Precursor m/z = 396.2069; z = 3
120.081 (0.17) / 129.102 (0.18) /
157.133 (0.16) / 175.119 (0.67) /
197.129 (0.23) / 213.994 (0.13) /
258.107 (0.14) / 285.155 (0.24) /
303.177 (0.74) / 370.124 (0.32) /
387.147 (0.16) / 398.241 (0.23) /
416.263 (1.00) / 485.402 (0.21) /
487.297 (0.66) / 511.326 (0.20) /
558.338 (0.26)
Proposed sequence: QEELEAALQR
Estimated confidence: 0.99
Alternatives: none
Modified residues: none
Mass error: -0.1 ppm
Explained intensity: 69%
Backbone bonds with an ion: 7 of 9
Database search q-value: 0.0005
Species: Homo sapiens
Residues whose order the peaks leave open: Q1-E2, L4-E5
Assignments:
416.263	y(3)
303.177	y(2)
175.119	y(1)
487.297	y(4)
370.124	b(3)-NH3
558.338	y(5)
387.147	b(3)
258.107	b(2)

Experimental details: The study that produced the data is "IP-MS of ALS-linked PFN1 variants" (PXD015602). The sample was obtained from Homo sapiens. Proteins were subjected to digestion with trypsin. These are HCD spectra acquired on Q Exactive.